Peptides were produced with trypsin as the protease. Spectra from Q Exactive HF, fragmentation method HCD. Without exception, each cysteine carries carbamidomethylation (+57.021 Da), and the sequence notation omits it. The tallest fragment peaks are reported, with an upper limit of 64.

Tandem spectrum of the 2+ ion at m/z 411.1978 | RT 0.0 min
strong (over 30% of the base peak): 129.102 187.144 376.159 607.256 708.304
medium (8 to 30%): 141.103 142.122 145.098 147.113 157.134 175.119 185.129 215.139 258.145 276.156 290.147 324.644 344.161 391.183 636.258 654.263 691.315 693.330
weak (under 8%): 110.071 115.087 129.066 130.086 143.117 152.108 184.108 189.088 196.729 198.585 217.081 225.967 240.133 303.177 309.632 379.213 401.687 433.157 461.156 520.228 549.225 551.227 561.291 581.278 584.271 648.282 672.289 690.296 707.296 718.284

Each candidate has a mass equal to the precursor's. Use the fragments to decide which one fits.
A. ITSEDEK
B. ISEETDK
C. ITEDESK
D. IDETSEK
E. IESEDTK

Selected: A, ITSEDEK.

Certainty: high, 99%
Annotation: 129.10 y1-H2O, 130.09 y1-NH3, 147.11 y1, 187.14 a2, 189.09 TS internal, 215.14 b2, 217.08 SE internal, 258.15 y2-H2O, 276.16 y2, 391.18 y3, 433.16 TSED internal, 520.23 y4, 607.26 y5, 690.30 y6-H2O, 708.30 y6